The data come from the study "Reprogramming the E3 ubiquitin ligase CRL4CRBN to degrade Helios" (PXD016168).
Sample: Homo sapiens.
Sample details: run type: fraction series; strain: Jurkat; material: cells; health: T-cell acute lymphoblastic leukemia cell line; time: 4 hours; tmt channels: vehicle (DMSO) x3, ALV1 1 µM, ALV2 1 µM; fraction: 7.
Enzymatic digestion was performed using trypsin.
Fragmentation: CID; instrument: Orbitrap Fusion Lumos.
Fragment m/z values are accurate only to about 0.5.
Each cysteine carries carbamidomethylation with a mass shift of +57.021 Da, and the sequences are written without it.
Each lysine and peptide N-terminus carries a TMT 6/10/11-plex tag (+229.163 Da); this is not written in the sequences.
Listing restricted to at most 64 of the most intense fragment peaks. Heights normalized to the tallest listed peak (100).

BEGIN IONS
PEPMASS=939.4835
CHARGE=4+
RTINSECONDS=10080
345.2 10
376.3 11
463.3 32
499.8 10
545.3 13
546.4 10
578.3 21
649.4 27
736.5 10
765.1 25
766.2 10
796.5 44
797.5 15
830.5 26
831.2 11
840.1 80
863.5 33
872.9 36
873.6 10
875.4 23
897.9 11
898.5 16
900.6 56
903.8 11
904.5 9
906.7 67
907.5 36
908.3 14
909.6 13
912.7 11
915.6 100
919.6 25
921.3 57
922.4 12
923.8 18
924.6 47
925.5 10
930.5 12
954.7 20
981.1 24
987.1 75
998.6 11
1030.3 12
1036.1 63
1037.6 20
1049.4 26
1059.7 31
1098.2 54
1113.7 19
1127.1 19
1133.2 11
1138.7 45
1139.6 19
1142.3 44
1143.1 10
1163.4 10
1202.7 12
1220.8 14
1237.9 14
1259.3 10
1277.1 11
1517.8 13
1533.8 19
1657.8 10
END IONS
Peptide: DIQNTQCLLNVEHLSAGCPHVTLQFADSK as its M+1 isotope [0.85]
Modifications: only the fixed ones
Calculated mass: 3752.9020 Da
Explained intensity: 60%
Backbone bonds with an ion: 18 of 28
Source protein: Staphylococcal nuclease domain-containing protein 1 (SND1, Q7KZF4)
Peaks accounted for: 345.2 [b1] | 376.3 [y1] | 463.3 [y2] | 545.3 [b7^2] | 578.3 [y3] | 649.4 [y4] | 736.5 [y11^2] | 796.5 [y5] | 797.5 [y5 M+1] | 840.1 [b20^3] | 872.9 [b21^3] | 897.9 [b13^2] | 906.7 [b22^3] | 923.8 [y15^2] | 924.6 [y6] | 925.5 [y6 M+1] | 954.7 [b14^2] | 987.1 [b24^3] | 1036.1 [b25^3] | 1037.6 [y7] | 1049.4 [y17^2] | 1059.7 [b26^3] | 1098.2 [b27^3] | 1113.7 [y18^2] | 1127.1 [b28^3] | 1133.2 [b18-H2O^2] | 1138.7 [y8] | 1139.6 [y8 M+1] | 1142.3 [b18^2] | 1163.4 [y19^2] | 1202.7 [b8] | 1259.3 [b20^2] | 1277.1 [y21^2] | 1657.8 [b12]